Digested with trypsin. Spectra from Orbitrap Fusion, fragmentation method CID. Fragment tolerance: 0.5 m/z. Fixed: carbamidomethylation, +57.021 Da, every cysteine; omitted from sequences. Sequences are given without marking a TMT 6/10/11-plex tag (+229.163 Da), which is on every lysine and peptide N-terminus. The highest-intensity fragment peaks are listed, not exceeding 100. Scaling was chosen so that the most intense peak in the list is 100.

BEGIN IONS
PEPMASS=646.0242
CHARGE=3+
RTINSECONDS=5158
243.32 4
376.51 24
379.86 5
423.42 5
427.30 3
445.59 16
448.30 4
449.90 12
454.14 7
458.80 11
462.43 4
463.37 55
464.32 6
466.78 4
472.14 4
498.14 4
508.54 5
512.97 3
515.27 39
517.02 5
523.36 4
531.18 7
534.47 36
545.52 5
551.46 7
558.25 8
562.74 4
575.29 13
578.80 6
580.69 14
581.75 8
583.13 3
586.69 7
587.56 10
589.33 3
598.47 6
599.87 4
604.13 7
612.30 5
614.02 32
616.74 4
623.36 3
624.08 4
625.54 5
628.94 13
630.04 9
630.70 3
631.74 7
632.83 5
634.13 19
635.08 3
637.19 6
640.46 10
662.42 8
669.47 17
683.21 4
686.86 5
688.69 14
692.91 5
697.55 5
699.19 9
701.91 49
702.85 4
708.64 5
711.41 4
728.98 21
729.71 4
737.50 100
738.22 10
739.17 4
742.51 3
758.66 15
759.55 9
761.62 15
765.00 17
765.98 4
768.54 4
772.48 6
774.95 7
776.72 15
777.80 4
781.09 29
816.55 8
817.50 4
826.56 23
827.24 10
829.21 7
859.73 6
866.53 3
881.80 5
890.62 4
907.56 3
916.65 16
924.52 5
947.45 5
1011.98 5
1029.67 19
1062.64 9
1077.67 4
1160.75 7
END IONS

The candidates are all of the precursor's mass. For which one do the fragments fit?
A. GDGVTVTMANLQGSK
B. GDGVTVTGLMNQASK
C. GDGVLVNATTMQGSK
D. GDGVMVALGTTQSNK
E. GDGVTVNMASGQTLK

B. Matches among the b and y ions: 10 for A, 17 for B, 5 for C, 11 for D and 6 for E.

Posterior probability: 99%
What each peak is: 376.51 y1, 463.37 y2, 534.47 y3, 662.42 y4, 776.72 y5, 907.56 y6, 1077.67 y8, 859.73 b7, 916.65 b8, 458.80 b8++, 1029.67 b9, 515.27 b9++, 701.91 b12++, 737.50 b13++, 781.09 b14++, 816.55 y14-H2O++, 449.90 b8-H2O++, 628.94 b11-H2O++, 758.66 b6 or y5-H2O, 640.46 p-H2O+++, 464.32 y2 iso1, 777.80 y5 iso1